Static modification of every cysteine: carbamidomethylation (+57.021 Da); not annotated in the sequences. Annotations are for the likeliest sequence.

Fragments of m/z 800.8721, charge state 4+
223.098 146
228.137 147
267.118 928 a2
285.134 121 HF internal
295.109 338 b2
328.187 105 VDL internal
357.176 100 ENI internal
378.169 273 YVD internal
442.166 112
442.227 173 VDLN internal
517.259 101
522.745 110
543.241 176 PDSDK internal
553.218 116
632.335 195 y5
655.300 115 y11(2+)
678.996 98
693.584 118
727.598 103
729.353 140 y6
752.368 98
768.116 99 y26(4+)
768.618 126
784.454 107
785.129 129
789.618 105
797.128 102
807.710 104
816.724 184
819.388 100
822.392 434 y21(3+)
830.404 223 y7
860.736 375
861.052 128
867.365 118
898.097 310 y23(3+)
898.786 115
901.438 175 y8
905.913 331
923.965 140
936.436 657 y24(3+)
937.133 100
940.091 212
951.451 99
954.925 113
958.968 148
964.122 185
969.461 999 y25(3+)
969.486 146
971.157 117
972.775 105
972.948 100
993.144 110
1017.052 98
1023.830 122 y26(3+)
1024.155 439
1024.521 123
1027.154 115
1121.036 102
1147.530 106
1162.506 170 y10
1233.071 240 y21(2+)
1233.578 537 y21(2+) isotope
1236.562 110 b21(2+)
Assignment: MYVDLNPDSDKIIYSHFTCATD[Dehydrated]TENIR
Confidence: 0.35

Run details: The biological material was derived from Adineta vaga. Experimental condition: material: whole animal soluble protein extract. For digestion, trypsin was used. What were the spectra measured on? timsTOF Pro.